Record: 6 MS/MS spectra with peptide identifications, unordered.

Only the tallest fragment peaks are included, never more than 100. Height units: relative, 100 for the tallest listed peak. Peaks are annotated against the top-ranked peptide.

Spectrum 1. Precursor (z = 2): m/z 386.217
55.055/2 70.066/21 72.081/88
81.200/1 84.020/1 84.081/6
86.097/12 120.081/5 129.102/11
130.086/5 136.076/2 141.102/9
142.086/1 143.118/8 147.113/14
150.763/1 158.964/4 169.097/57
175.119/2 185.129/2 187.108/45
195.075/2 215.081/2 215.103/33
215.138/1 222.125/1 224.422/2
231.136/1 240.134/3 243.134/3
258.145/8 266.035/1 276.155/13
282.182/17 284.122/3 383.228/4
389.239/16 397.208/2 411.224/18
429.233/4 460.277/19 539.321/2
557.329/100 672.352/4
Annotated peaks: 147.11 -> y_1 +K | 276.16 -> y_2 +E | 389.24 -> y_3 +L | 460.28 -> y_4 +A | 557.33 -> y_5 +P | 672.35 -> y_6 +D | 215.10 -> b_2 +VD | 129.10 -> y_1-H2O | 130.09 -> y_1-NH3 | 258.15 -> y_2-H2O | 539.32 -> y_5-H2O | 187.11 -> a_2 | 141.10 -> PA-CO internal | 169.10 -> PA internal | 185.13 -> AL internal | 215.14 -> LE-CO internal | 243.13 -> LE internal | 282.18 -> PAL internal | 284.12 -> DPA internal | 397.21 -> DPAL internal | 411.22 -> PALE internal | 70.07 -> immonium P | 72.08 -> immonium V | 84.08 -> immonium K-NH3 | 86.10 -> immonium L/I
Putative peptide: VDPALEK (99%)
Matched intensity: 92% | Bond coverage: 6 of 6

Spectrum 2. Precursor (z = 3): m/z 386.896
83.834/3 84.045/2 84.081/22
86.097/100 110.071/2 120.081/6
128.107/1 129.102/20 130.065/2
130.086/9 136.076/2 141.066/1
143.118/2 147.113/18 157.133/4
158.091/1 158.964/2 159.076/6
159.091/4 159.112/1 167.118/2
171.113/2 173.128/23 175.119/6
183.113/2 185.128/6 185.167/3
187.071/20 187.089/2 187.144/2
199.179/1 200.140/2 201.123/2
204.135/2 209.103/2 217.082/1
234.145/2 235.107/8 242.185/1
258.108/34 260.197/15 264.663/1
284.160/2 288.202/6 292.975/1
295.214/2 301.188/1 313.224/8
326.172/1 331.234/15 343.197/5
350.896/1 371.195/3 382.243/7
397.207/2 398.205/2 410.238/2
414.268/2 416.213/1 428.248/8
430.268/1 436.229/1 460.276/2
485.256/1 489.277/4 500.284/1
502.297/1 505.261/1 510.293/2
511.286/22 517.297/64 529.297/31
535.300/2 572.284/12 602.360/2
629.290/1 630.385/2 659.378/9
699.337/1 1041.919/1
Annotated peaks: 147.11 -> y_1 +K | 260.20 -> y_2 +L | 331.23 -> y_3 +A | 460.28 -> y_4 +E | 517.30 -> y_5 +G | 630.39 -> y_6 +I | 200.14 -> b_2 +KA | 313.22 -> b_3 +I | 428.25 -> b_4 +D | 529.30 -> b_5 +T | 129.10 -> y_1-H2O | 130.09 -> y_1-NH3 | 242.19 -> y_2-H2O | 183.11 -> b_2-NH3 | 295.21 -> b_3-H2O | 410.24 -> b_4-H2O | 511.29 -> b_5-H2O | 143.12 -> IG-CO internal | 157.13 -> AI-CO internal | 159.08 -> GE-CO internal | 171.11 -> IG internal | 185.13 -> AI internal | 187.07 -> GE internal | 217.08 -> DT internal | 258.11 -> GEA internal | 371.20 -> IGEA internal | 84.05 -> immonium E-H2O | 84.08 -> immonium K-NH3 | 86.10 -> immonium L/I
Putative peptide: KAIDTIGEALK (99%)
Matched intensity: 73% | Bond coverage: 9 of 10

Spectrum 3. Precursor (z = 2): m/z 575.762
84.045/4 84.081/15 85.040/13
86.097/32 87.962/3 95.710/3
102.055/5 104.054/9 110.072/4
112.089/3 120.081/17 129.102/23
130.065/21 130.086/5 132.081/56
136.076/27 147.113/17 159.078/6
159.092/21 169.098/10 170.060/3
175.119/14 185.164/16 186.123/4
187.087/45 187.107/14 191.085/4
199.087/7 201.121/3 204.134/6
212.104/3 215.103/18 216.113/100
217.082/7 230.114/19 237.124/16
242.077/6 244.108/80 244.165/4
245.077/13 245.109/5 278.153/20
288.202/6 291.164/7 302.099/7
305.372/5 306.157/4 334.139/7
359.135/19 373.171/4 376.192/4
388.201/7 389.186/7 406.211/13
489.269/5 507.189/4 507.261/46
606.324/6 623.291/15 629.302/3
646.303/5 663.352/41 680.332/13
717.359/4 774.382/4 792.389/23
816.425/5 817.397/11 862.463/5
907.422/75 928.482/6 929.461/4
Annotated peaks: 147.11 -> y_1 +K | 278.15 -> y_2 +M | 406.21 -> y_3 +Q | 507.26 -> y_4 +T | 606.32 -> y_5 +V | 663.35 -> y_6 +G | 792.39 -> y_7 +E | 907.42 -> y_8 +D | 244.11 -> b_2 +GW | 359.14 -> b_3 +D | 129.10 -> y_1-H2O | 130.09 -> y_1-NH3 | 388.20 -> y_3-H2O | 389.19 -> y_3-NH3 | 774.38 -> y_7-H2O | 216.11 -> a_2 | 201.12 -> VT internal | 212.10 -> TQ-H2O internal | 217.08 -> DE-CO internal | 230.11 -> TQ internal | 245.08 -> DE internal | 302.10 -> DEG internal | 84.05 -> immonium E-H2O | 84.08 -> immonium K-NH3 | 102.06 -> immonium E | 104.05 -> immonium M | 159.09 -> immonium W
Putative peptide: GWDEGVTQMK (99%)
Matched intensity: 56% | Bond coverage: 8 of 9

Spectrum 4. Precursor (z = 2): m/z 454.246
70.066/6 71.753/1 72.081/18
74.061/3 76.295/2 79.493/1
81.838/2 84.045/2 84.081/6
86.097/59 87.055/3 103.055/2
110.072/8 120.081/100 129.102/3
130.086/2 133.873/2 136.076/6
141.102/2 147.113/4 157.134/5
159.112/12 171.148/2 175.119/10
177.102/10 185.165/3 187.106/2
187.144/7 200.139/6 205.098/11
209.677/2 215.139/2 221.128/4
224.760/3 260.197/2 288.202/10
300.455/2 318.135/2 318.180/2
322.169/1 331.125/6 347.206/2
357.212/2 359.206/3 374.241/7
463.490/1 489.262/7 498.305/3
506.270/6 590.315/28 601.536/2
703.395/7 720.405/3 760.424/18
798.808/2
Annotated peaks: 147.11 -> y_1 +K | 260.20 -> y_2 +L | 374.24 -> y_3 +N | 489.26 -> y_4 +D | 590.32 -> y_5 +T | 703.40 -> y_6 +I | 760.42 -> y_7 +G | 205.10 -> b_2 +FG | 318.18 -> b_3 +I | 129.10 -> y_1-H2O | 130.09 -> y_1-NH3 | 357.21 -> y_3-NH3 | 177.10 -> a_2 | 187.14 -> IT-CO internal | 215.14 -> IT internal | 331.13 -> TDN internal | 74.06 -> immonium T | 84.08 -> immonium K-NH3 | 86.10 -> immonium L/I | 87.06 -> immonium N | 120.08 -> immonium F
Putative peptide: FGITDNLK (99%)
Matched intensity: 68% | Bond coverage: 7 of 7

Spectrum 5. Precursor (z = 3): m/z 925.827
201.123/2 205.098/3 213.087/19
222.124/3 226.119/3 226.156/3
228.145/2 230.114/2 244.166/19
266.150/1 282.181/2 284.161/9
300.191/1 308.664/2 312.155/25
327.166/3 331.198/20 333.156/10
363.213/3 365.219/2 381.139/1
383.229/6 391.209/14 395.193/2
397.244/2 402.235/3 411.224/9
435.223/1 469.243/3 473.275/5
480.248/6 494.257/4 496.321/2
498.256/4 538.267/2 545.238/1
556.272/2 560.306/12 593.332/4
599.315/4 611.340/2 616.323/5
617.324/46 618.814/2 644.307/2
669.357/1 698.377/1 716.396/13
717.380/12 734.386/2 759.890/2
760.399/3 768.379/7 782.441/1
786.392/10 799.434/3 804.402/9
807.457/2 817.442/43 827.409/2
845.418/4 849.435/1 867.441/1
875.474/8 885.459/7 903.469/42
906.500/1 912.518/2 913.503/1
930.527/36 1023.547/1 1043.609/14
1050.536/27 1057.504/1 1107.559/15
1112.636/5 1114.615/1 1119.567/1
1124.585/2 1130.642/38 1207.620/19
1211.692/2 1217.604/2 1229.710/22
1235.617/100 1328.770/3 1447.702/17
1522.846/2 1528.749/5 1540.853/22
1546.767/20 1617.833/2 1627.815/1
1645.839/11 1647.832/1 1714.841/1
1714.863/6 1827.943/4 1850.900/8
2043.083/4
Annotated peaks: 244.17 -> y_2 +PK | 331.20 -> y_3 +S | 402.24 -> y_4 +A | 473.28 -> y_5 +A | 560.31 -> y_6 +S | 617.32 -> y_7 +G | 716.40 -> y_8 +V | 817.44 -> y_9 +T | 930.53 -> y_10 +L | 1043.61 -> y_11 +L | 1130.64 -> y_12 +S | 1229.71 -> y_13 +V | 1328.77 -> y_14 +V | 1540.85 -> y_16 +PD | 228.15 -> b_2 +RA | 391.21 -> b_3 +Y | 616.32 -> b_5 +PQ | 308.66 -> b_5++ | 804.40 -> b_7 +TS | 903.47 -> b_8 +V | 1050.54 -> b_9 +F | 1107.56 -> b_10 +G | 1235.62 -> b_11 +Q | 1447.70 -> b_13 +PD | 1546.77 -> b_14 +V | 1645.84 -> b_15 +V | 226.16 -> y_2-H2O | 599.32 -> y_7-H2O | 698.38 -> y_8-H2O | 799.43 -> y_9-H2O | 912.52 -> y_10-H2O | 913.50 -> y_10-NH3 | 1112.64 -> y_12-H2O | 1211.69 -> y_13-H2O | 1522.85 -> y_16-H2O | 786.39 -> b_7-H2O | 885.46 -> b_8-H2O | 1217.60 -> b_11-H2O | 1528.75 -> b_14-H2O | 1627.82 -> b_15-H2O | 1714.86 -> b_16-H2O | 1827.94 -> b_17-H2O | 363.21 -> a_3 | 875.47 -> a_8 | 1207.62 -> a_11 | 1617.83 -> a_15 | 201.12 -> SL internal | 205.10 -> FG internal | 213.09 -> PD internal | 226.12 -> PQ internal | 230.11 -> QT internal | 282.18 -> VSL-H2O internal | 300.19 -> VSL internal | 312.16 -> PDV internal | 327.17 -> PQT internal | 333.16 -> FGQ internal | 411.22 -> PDVV internal | 435.22 -> TSVF internal | 498.26 -> PDVVS internal | 611.34 -> PDVVSL internal
Putative peptide: RAYPQTSVFGQPDVVSLLTVGSAASPK (99%)
Matched intensity: 86% | Bond coverage: 21 of 26

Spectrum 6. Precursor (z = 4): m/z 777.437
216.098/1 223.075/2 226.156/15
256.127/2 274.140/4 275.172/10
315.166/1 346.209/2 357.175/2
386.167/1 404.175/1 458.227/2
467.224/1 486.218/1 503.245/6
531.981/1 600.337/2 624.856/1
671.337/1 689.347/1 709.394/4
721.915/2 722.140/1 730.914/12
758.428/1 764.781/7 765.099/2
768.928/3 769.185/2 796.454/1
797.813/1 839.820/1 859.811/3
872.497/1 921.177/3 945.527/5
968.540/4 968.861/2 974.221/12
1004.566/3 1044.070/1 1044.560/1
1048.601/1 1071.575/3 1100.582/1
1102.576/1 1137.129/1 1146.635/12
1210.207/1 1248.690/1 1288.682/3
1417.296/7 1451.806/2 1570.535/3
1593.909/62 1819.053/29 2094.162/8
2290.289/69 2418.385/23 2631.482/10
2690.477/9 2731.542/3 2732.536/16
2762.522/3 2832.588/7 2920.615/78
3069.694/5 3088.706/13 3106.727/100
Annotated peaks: 275.17 -> y_3 +AGK | 346.21 -> y_4 +A | 1071.58 -> y_12 | 1593.91 -> y_17 | 531.98 -> y_17+++ | 1819.05 -> y_19 +PK | 2094.16 -> y_22 +SST | 2290.29 -> y_24 +PV | 2418.39 -> y_25 +K | 839.82 -> y_26+++ +V | 2631.48 -> y_27 +N | 2732.54 -> y_28 +T | 1417.30 -> y_29++ +T | 2920.62 -> y_30 +S | 974.22 -> y_30+++ | 730.91 -> y_30++++ | 274.14 -> b_3 +SVS | 689.35 -> b_7 | 1100.58 -> b_11 | 1288.68 -> b_13 +ST | 2690.48 -> b_27 | 921.18 -> b_28+++ +A | 2832.59 -> b_29 +A | 968.54 -> b_30+++ +A | 1137.13 -> y_24-NH3++ | 1451.81 -> y_30-H2O++ | 256.13 -> b_3-H2O | 357.18 -> b_4-H2O | 458.23 -> b_5-H2O | 671.34 -> b_7-H2O | 3106.73 -> parent | 216.10 -> TN internal | 226.16 -> KP internal | 315.17 -> TNV internal | 404.18 -> STTN internal
Putative peptide: SVSTTNVKPVSSTPKPVVARPVASSVNAAAGK (99%)
Matched intensity: 84% | Bond coverage: 16 of 31

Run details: Sample organism: Verticillium dahliae JR2. Proteins were subjected to digestion with trypsin. For these measurements the instrument was Q Exactive HF. The peak lists were processed by MaxQuant, which moves fragments of known charge to their 1+ m/z.